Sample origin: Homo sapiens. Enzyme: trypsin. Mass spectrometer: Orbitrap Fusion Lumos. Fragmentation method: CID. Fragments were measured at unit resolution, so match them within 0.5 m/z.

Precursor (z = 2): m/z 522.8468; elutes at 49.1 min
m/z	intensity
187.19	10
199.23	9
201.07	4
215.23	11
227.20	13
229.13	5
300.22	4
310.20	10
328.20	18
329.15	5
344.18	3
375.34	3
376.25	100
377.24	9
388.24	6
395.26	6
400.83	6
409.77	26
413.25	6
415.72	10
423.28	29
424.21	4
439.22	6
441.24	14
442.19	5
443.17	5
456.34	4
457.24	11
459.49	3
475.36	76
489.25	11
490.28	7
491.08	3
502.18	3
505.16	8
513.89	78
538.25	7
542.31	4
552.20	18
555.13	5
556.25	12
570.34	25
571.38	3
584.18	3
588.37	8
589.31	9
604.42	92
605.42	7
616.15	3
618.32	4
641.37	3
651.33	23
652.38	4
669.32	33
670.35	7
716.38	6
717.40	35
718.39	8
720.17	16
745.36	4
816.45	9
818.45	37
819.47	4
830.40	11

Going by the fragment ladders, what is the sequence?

For precursor m/z 522.8468 and charge 2+: neutral mass 1043.679 Da.

From the C-terminus, the y series, with water plus one proton (19.018) as its origin:
y1 376.25: +357.23 = K(+229.16)
y2 475.36: +99.11 = V
y3 604.42: +129.06 = E
y4 717.40: +112.98 = L/I
y5 818.45: +101.05 = T
End of the y ladder to MH+: 226.24 = a gap, perhaps E + P, or L/I + L/I

The b-ion series, read from the N-terminus, with a start of 1.007 (one proton):
b2 227.20: +226.19 = a gap, perhaps E + P, or L/I + L/I
b3 328.20: +101.00 = T
b4 441.24: +113.04 = L/I
b5 570.34: +129.10 = E
b6 669.32: +98.98 = V
Whole peptide (MH+, less water) minus the last b ion: 357.36 = K(+229.16)

These steps get as far as [gap 226.19]TLEVK[TMT6plex], leaving the gaps open. I and L are not distinguished.

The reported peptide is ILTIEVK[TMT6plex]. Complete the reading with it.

- IL: calculated 226.168, observed 226.19
Total: 1043.679 Da calculated, 1043.679 Da from the precursor.

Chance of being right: 0.99
Fragment assignments:
199.23 → a2
227.20 → b2
300.22 → a3
310.20 → b3-H2O
328.20 → b3
376.25 → y1
377.24 → y1 13C
409.77 → y5++
413.25 → a4
423.28 → b4-H2O
424.21 → b4-H2O 13C
441.24 → b4
442.19 → b4 13C
457.24 → y2-H2O or y6-H2O++
475.36 → y2
513.89 → prec-H2O++
542.31 → a5
570.34 → b5
571.38 → b5 13C
604.42 → y3
605.42 → y3 13C
641.37 → a6
651.33 → b6-H2O
652.38 → b6-H2O 13C
669.32 → b6
670.35 → b6 13C
717.40 → y4
718.39 → y4 13C
818.45 → y5
819.47 → y5 13C